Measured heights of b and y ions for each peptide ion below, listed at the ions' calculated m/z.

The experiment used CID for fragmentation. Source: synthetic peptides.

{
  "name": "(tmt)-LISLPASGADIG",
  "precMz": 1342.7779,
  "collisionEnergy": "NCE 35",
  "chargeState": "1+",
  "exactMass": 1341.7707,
  "mz": [456.3383, 543.3704, 590.2780, 656.4544, 687.3308, 753.5072, 800.4149, 824.5443, 887.4469, 911.5764, 968.5978, 1000.5309, 1039.6349, 1154.6619, 1267.7460],
  "intensity": [23, 35, 2, 73, 43, 5, 12, 18, 2, 19, 29, 6, 20, 100, 56],
  "annotation": ["b2", "b3", "y7", "b4", "y8", "b5", "y9", "b6", "y10", "b7", "b8", "y11", "b9", "b10", "b11"]
}

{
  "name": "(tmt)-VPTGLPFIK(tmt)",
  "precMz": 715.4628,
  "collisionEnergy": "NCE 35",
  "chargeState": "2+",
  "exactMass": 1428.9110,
  "mz": [329.2386, 367.2441, 376.2757, 489.3598, 527.3391, 551.3471, 584.3605, 636.4282, 697.4446, 733.4810, 846.5651, 903.5865, 941.5658, 1004.6342, 1054.6498, 1101.6869],
  "intensity": [46, 1, 11, 5, 2, 11, 4, 3, 21, 47, 2, 4, 3, 2, 5, 100],
  "annotation": ["b1", "y4++", "y1", "y2", "b3", "y8++", "b4", "y3", "b5", "y4", "y5", "y6", "b7", "y7", "b8", "y8"]
}

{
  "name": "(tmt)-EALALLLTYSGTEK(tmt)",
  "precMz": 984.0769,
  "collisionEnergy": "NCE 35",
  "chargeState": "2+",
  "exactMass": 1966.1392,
  "mz": [359.2128, 376.2757, 430.2499, 505.3183, 543.3340, 606.3660, 614.3711, 663.3875, 727.4551, 750.4195, 840.5392, 913.4828, 953.6233, 1014.5305, 1054.6710, 1127.6146, 1217.7343, 1240.6986, 1304.7664, 1353.7827, 1361.7878, 1424.8198, 1462.8354, 1537.9039, 1591.8781, 1608.9410],
  "intensity": [13, 17, 26, 7, 42, 7, 72, 33, 95, 54, 100, 55, 62, 88, 27, 81, 2, 54, 13, 30, 1, 25, 3, 8, 5, 7],
  "annotation": ["b1", "y1", "b2", "y2", "b3", "y3", "b4", "y4", "b5", "y5", "b6", "y6", "b7", "y7", "b8", "y8", "b9", "y9", "b10", "y10", "b11", "y11", "b12", "y12", "b13", "y13"]
}

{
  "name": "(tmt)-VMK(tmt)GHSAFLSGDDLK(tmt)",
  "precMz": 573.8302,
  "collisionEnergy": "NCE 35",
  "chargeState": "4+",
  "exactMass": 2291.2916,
  "mz": [245.1835, 302.6970, 366.8880, 376.2757, 388.7212, 390.5670, 432.2372, 439.5898, 473.5874, 477.2845, 488.7793, 489.3598, 506.3123, 525.3024, 549.8284, 562.3135, 563.6447, 585.3469, 597.8320, 601.9870, 604.3867, 611.6805, 639.6816, 641.3480, 655.3607, 658.8811, 709.8775, 715.4232, 719.4137, 758.9391, 776.4351, 787.4499, 844.9634, 863.4672, 902.4768, 976.5513],
  "intensity": [2, 1, 2, 53, 2, 7, 7, 31, 2, 32, 4, 21, 34, 12, 3, 4, 15, 5, 2, 100, 12, 1, 91, 2, 2, 12, 2, 21, 9, 6, 11, 5, 2, 11, 8, 1],
  "annotation": ["y2++", "y3++", "b6+++", "y1", "y5++", "b7+++", "y6++", "b8+++", "y11+++", "b9+++", "y7++", "y2", "b5++", "b11+++", "b6++", "y8++", "b12+++", "b7++", "y9++", "b13+++", "y3", "y13+++", "b14+++", "y10++", "y14+++", "b8++", "y11++", "b9++", "y4", "b10++", "y5", "b11++", "b12++", "y6", "b13++", "y7"]
}

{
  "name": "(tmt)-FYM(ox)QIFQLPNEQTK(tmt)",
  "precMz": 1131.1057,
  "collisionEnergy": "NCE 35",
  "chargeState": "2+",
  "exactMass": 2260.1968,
  "mz": [376.2757, 377.2386, 477.3234, 540.3019, 605.3820, 734.4246, 815.3959, 928.4800, 942.9900, 945.5203, 1058.6044, 1075.5485, 1186.6630, 1203.6069, 1316.6910, 1333.7313, 1446.8154, 1574.8740],
  "intensity": [3, 3, 7, 7, 7, 3, 10, 21, 7, 100, 31, 10, 10, 24, 34, 31, 10, 3],
  "annotation": ["y1", "b1", "y2", "b2", "y3", "y4", "b4", "b5", "y13++", "y6", "y7", "b6", "y8", "b7", "b8", "y9", "y10", "y11"]
}

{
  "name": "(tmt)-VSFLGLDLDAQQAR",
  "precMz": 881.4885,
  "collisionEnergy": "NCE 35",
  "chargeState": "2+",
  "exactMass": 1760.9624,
  "mz": [329.2386, 374.2146, 416.2707, 502.2732, 563.3391, 573.3104, 676.4232, 688.3373, 733.4446, 801.4213, 846.5287, 916.4483, 961.5556, 1029.5323, 1074.6396, 1086.5538, 1189.6666, 1199.6378, 1260.7037, 1346.7063, 1388.7623, 1433.7383, 1516.8209, 1587.8580],
  "intensity": [13, 1, 12, 2, 22, 100, 28, 7, 16, 64, 17, 15, 64, 8, 8, 41, 75, 19, 6, 10, 6, 35, 3, 6],
  "annotation": ["b1", "y3", "b2", "y4", "b3", "y5", "b4", "y6", "b5", "y7", "b6", "y8", "b7", "y9", "b8", "y10", "b9", "y11", "b10", "y12", "b11", "y13", "b12", "b13"]
}

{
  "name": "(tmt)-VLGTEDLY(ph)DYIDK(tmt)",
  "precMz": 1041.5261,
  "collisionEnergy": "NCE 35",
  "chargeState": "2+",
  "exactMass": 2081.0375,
  "mz": [329.2386, 376.2757, 442.3227, 491.3027, 499.3441, 563.2570, 600.3918, 604.3867, 619.7990, 677.3125, 729.4344, 741.8338, 767.4501, 792.3576, 820.8683, 844.4614, 877.4104, 882.4770, 957.5454, 1125.5067, 1200.5751, 1238.5907, 1315.6021, 1353.6177, 1478.6654, 1482.6603, 1583.7080, 1591.7494, 1640.7294, 1706.7764, 1753.8135],
  "intensity": [11, 100, 20, 53, 15, 2, 9, 5, 56, 6, 29, 4, 82, 3, 6, 81, 24, 19, 27, 21, 21, 52, 45, 30, 9, 4, 7, 23, 12, 57, 18],
  "annotation": ["b1", "y1", "b2", "y2", "b3", "y6++", "b4", "y3", "y7++", "y8++", "b5", "y9++", "y4", "y10++", "y11++", "b6", "y12++", "y5", "b7", "y6", "b8", "y7", "b9", "y8", "b10", "y9", "y10", "b11", "y11", "b12", "y12"]
}

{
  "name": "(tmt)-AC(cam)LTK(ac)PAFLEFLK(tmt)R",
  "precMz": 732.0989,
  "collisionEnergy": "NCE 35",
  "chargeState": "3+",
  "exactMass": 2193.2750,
  "mz": [301.2073, 396.7683, 423.2413, 461.2380, 471.7676, 507.2862, 517.8316, 532.3768, 574.3220, 580.8204, 591.3658, 626.8844, 637.3624, 645.4609, 675.3697, 701.8837, 760.4636, 775.4180, 792.5293, 810.9874, 831.9600, 845.4752, 867.5294, 921.5719, 942.5280, 947.5447, 1010.5889, 1013.5651, 1034.6560, 1160.6335, 1181.7244, 1252.7615, 1273.7177, 1349.8143, 1402.7601, 1519.9198, 1620.9675, 1662.9127],
  "intensity": [12, 23, 5, 21, 7, 10, 10, 7, 23, 6, 13, 6, 5, 11, 100, 40, 18, 10, 18, 30, 2, 72, 22, 20, 3, 51, 64, 16, 21, 7, 9, 3, 3, 29, 7, 2, 2, 1],
  "annotation": ["b1", "y4++", "b5++", "b2", "b6++", "b7++", "y6++", "y2", "b3", "b8++", "y7++", "y8++", "b9++", "y3", "b4", "b10++", "y10++", "b11++", "y4", "y11++", "b12++", "b5", "y12++", "y5", "b6", "y13++", "b13++", "b7", "y6", "b8", "y7", "y8", "b9", "y9", "b10", "y10", "y11", "b12"]
}

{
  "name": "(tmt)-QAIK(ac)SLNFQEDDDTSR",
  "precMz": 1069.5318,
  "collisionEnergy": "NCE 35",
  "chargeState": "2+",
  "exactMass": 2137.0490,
  "mz": [358.2288, 363.1987, 429.2659, 478.2256, 542.3500, 587.3451, 593.2526, 670.2917, 708.2795, 712.4555, 713.8077, 715.8957, 773.4092, 798.8605, 799.4875, 830.9226, 837.3221, 855.4025, 888.4361, 912.5716, 938.9600, 965.3807, 982.4760, 1026.6145, 1112.4491, 1173.6830, 1226.4919, 1301.7415, 1339.5760, 1426.6080, 1430.7841, 1545.8110, 1596.7136, 1660.8380, 1709.7977, 1775.8649, 1780.8348, 1876.9126, 1963.9446],
  "intensity": [66, 72, 94, 76, 95, 3, 100, 3, 41, 100, 82, 2, 2, 3, 54, 1, 24, 2, 2, 35, 1, 17, 5, 53, 36, 32, 52, 21, 23, 63, 19, 35, 37, 19, 9, 15, 11, 1, 5],
  "annotation": ["b1", "y3", "b2", "y4", "b3", "b8++", "y5", "y11++", "y6", "b4", "y12++", "b10++", "b11++", "y13++", "b5", "b12++", "y7", "y14++", "b13++", "b6", "b14++", "y8", "b15++", "b7", "y9", "b8", "y10", "b9", "y11", "y12", "b10", "b11", "y13", "b12", "y14", "b13", "y15", "b14", "b15"]
}